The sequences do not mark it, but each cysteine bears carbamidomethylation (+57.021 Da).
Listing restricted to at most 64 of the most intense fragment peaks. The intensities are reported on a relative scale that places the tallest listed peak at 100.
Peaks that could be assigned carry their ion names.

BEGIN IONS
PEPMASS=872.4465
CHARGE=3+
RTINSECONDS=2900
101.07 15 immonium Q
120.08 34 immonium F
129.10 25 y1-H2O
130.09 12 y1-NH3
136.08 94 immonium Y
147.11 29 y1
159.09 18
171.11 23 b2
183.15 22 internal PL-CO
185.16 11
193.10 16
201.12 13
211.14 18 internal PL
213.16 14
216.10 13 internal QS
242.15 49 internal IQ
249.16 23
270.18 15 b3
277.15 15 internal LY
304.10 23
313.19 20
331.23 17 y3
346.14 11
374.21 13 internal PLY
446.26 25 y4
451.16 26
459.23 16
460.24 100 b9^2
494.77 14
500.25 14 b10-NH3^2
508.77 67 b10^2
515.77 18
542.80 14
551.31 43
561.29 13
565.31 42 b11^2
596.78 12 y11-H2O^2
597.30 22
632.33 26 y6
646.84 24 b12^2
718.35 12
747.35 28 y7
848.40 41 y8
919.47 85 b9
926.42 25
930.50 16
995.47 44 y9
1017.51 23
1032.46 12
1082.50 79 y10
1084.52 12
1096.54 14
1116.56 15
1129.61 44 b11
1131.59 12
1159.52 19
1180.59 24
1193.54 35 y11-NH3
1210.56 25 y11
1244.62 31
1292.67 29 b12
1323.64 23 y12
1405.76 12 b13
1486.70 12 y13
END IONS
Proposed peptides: {"VAVVGHQNNPLYIQSFTDADDALK": "very strong"}
Theoretical neutral mass: 2614.3027 Da; Mass error: +5.7 ppm; Bonds covered: 15 of 23; Taxon: Arabidopsis thaliana; Neutral mass: 2614.318 Da

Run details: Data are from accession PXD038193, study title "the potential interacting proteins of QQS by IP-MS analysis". Taxon: Arabidopsis thaliana. The sample: material: anthers; time: flower stage 12-15; genotype: QQS overexpression (35S:QQS-Flag); extract: anti-FLAG immunoprecipitation. Protease: trypsin. Instrument = LTQ; fragmentation = HCD.